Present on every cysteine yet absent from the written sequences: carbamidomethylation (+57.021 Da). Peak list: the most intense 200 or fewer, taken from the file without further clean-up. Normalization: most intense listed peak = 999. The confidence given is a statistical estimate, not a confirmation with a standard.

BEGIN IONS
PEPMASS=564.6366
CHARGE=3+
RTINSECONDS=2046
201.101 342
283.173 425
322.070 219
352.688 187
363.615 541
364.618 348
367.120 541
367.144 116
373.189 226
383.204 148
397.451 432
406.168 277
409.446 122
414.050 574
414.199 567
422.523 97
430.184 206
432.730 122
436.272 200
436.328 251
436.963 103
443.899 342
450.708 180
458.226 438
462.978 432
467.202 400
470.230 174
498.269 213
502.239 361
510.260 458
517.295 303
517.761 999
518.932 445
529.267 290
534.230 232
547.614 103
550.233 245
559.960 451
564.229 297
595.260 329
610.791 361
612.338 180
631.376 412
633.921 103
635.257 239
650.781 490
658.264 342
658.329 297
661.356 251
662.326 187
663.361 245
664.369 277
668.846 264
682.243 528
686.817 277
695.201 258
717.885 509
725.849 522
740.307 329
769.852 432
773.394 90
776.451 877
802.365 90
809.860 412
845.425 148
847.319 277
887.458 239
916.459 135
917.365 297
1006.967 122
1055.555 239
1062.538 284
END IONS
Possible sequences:
1) KEREDSGLFLAEGLK, probable
Chemical formula: C74H122N20O25
Mass error: -0.6 ppm
Share of listed intensity explained: 6%
Bond coverage: 5 of 14
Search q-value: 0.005
Assignments:
* 717.885 = y13^2
* 458.226 = b8^2
* 517.295 = y5
* 773.394 = b14^2
* 802.365 = b7

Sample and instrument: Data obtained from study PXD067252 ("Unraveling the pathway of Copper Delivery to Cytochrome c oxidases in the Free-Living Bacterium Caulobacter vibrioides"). This one is from Caulobacter vibrioides NA1000. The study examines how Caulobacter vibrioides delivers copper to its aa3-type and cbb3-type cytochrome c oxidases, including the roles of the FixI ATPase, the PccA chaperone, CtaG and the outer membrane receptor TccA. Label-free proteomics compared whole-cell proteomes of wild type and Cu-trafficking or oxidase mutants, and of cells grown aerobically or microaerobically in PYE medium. Recorded for this sample: strain: NA1000; material: whole cells. The proteins had been digested by trypsin. The mass spectrometer was timsTOF Pro.